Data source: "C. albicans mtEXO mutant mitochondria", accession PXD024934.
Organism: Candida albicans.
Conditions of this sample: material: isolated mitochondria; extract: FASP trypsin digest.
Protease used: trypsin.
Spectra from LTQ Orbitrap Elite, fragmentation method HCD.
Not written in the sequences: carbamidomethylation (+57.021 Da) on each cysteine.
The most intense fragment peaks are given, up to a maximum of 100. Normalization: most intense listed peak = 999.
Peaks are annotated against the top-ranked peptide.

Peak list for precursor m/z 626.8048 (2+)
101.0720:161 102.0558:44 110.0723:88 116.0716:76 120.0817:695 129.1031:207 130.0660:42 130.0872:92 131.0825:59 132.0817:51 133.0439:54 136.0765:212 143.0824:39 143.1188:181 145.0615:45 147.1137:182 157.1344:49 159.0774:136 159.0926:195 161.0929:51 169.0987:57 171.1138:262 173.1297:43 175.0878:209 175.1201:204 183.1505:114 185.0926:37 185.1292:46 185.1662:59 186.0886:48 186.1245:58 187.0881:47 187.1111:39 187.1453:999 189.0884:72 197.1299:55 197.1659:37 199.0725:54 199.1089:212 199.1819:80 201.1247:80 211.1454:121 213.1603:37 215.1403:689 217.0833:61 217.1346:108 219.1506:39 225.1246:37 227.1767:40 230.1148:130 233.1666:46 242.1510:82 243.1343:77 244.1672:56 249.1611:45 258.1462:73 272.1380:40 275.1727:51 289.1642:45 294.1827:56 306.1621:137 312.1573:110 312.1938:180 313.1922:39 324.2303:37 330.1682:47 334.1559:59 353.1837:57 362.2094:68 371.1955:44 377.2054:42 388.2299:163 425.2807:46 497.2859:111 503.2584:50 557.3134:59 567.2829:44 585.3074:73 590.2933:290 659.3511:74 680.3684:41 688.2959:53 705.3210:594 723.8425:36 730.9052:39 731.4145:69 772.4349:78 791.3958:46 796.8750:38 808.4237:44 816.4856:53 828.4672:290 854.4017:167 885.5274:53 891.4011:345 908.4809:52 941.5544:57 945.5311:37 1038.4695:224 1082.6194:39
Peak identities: 175.1201 y1 | 289.1642 y2 | 388.2299 y3 | 503.2584 y4 | 590.2933 y5 | 705.3210 y6 | 891.4011 y7 | 1038.4695 y8 | 215.1403 b2 | 362.2094 b3 | 272.1380 y2-17 | 688.2959 y6-17 | 197.1299 b2-18 | 187.1453 a2 | 306.1621 FW-28 internal | 334.1559 FW internal | 120.0817 imm. F | 159.0926 imm. W
Proposed sequence: TLFWN[Deamidated]SDVNR
P(correct): 99%
PTMs: deamidation on N5; Elemental formula: C56H81N15O18; Error: +5.3 ppm; Intensity explained: 43%; Cleavages seen: 8 of 9; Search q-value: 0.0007; Taxon: Candida albicans